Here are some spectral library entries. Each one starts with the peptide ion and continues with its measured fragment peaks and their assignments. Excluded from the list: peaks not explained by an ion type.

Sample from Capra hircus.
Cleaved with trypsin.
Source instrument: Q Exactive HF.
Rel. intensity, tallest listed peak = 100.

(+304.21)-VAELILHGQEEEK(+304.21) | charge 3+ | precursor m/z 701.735
110.071 ... 100 <imm H>; 186.087 ... 5 <int. GQ>; 195.088 ... 11 <int. HG>; 223.156 ... 5 <int. LH-CO>;
251.150 ... 10 <int. LH>; 305.209 ... 14 <intact tag>; 314.172 ... 7 <int. AEL>; 323.145 ... 5 <int. HGQ>;
404.279 ... 34 <b1>; 451.312 ... 21 <y1>; 475.318 ... 14 <b2>; 576.360 ... 6 <a3>;
580.350 ... 8 <y2>; 580.794 ... 10 <y7²⁺>; 604.358 ... 67 <b3>; 709.407 ... 5 <y3>;
717.442 ... 75 <b4>; 830.524 ... 43 <b5>; 943.614 ... 16 <b6>; 1023.525 ... 18 <y6>;
1160.589 ... 8 <y7>
Conf.: confident, 99%

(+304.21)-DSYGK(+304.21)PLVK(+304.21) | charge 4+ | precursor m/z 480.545
136.076 ... 100 <imm Y>; 183.149 ... 57 <int. PL-CO>; 211.144 ... 30 <int. PL>; 305.209 ... 31 <intact tag>;
380.763 ... 8 <y4²⁺>; 420.235 ... 54 <b1>; 451.314 ... 61 <y1>; 489.257 ... 17 <b2-H2O>;
507.267 ... 47 <b2>; 550.383 ... 45 <y2>; 571.318 ... 8 <b5-H2O²⁺>; 580.329 ... 44 <b5²⁺>;
663.468 ... 13 <y3>; 670.334 ... 9 <b3>; 727.361 ... 11 <b4>; 760.521 ... 14 <y4>
Conf.: confident, 99%